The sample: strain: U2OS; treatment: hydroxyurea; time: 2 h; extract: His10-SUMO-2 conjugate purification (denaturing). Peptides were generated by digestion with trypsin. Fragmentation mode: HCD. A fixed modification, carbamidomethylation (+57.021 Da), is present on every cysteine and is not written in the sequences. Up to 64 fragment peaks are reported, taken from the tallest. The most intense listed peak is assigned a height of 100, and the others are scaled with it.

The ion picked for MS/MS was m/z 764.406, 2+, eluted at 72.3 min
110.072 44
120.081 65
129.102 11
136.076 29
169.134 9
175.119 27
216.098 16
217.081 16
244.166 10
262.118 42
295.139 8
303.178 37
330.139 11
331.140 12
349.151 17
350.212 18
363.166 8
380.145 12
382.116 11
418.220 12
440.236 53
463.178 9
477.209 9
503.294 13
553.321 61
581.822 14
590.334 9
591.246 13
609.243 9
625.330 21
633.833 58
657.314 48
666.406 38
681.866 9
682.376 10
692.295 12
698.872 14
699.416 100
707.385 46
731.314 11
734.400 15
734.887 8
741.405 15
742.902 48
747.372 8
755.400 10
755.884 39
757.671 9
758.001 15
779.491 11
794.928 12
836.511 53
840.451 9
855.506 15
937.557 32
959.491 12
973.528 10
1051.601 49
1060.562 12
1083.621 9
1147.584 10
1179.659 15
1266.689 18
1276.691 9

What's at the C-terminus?
The residue is arginine (R).

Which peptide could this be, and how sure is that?
(+43.01)-AFSQNTGLILHQR
Match confidence: 0.99

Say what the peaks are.
H immonium 110.072; F immonium 120.081; y1 175.119; int. SQ 216.098; b2 262.118; y2 303.178; int. SQN 330.139; b3-18 331.140; b3 349.151; int. FSQ 363.166; y3 440.236; b4 477.209; y4 553.321; y10-17^2+ 581.822; y10^2+ 590.334; b5 591.246; y11-17^2+ 625.330; y5 666.406; b6 692.295; y12-17^2+ 698.872; y12^2+ 707.385; b7-18 731.314; p-18^2+ 755.400; y6 779.491; y7 836.511; y8 937.557; y9 1051.601; y10 1179.659; y11 1266.689